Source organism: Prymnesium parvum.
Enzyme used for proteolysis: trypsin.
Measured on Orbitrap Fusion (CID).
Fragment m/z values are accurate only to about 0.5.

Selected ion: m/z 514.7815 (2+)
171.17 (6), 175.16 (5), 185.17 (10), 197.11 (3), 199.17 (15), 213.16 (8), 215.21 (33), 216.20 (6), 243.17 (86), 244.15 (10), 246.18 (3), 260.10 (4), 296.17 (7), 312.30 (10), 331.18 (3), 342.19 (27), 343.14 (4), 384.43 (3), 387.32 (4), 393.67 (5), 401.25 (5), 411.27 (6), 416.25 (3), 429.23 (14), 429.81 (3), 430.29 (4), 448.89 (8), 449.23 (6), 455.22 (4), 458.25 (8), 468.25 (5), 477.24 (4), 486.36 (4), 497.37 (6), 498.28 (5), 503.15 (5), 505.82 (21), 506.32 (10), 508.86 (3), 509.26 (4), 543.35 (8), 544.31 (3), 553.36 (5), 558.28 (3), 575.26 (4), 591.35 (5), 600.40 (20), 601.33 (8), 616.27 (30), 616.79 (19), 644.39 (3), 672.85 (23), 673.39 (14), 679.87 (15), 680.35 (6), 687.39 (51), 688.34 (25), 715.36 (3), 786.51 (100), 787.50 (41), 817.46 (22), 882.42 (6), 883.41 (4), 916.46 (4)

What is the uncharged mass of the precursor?
1027.548 Da, where the mass equals 2 times (m/z − 1.00728).

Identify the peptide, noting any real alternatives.
#1 LEVSGPDAIK: secure, 99%

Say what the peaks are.
| m/z | ion |
|---|---|
| 331.18 | y3+ |
| 543.35 | y5+ |
| 600.40 | y6+ |
| 687.39 | y7+ |
| 786.51 | y8+ |
| 243.17 | b2+ |
| 342.19 | b3+ |
| 429.23 | b4+ |
| 486.36 | b5+ |
| 882.42 | b9+ |
| 411.27 | b4-H2O+ |
| 468.25 | b5-H2O+ |
| 680.35 | b7-H2O+ |
| 215.21 | a2+ |
| 401.25 | a4+ |
| 458.25 | y9++ or a5+ |
| 505.82 | precursor-H2O++ |
| 544.31 | y5+ isotope |
| 601.33 | y6+ isotope |
| 688.34 | y7+ isotope |
| 787.50 | y8+ isotope |

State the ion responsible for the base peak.
mz=786.51; ion=y8+; description=the last 8 residues (VSGPDAIK), charge 1+